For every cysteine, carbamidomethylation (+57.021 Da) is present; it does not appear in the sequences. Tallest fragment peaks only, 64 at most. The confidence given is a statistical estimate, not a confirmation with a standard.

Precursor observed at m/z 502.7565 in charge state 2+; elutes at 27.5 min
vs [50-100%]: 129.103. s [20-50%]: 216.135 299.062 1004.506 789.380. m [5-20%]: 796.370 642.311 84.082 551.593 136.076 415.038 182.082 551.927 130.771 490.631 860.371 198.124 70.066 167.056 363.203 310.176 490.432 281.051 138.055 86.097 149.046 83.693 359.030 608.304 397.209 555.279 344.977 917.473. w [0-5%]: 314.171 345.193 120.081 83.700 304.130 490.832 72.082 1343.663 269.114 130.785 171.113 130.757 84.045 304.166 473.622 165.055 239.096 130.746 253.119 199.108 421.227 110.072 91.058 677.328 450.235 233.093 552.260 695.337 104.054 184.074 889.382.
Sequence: SKFSSASKY
Certainty: very strong, 99%
Could also be: none
Molecular formula: C45H69N11O15
Calculated monoisotopic mass: 1003.4975 Da
Share of listed intensity explained: 37%
Neutral mass: 1003.498 Da
Peak annotations:
84.082: imm(K-NH3)
120.081: imm(F)
136.076: imm(Y)
182.082: y1
198.124: b2-H2O
199.108: b2-NH3
216.135: b2
310.176: y2
345.193: b3-H2O
363.203: b3
397.209: y3
450.235: b4
555.279: y5
608.304: b6
642.311: y6
677.328: b7-H2O
695.337: b7
789.380: y7
917.473: y8
1004.506: parent

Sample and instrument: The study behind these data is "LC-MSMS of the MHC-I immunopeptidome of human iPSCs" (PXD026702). Source organism: Homo sapiens. The study profiles MHC class I-presented peptides of human induced pluripotent stem cells to find pluripotency-associated peptides that could serve as shared tumor-specific antigens. Three iPSC lines were analysed either untreated or after interferon gamma treatment to raise MHC-I levels, each in two technical injections. Sample details: strain: Fibro-iPSC; material: cells; treatment: interferon gamma; dose: 40 ng/mL; time: 72 hours; extract: MHC class I immunoprecipitation (W6/32). Which protease was used? None; the peptides were measured undigested. Instrument of acquisition: Q Exactive HF.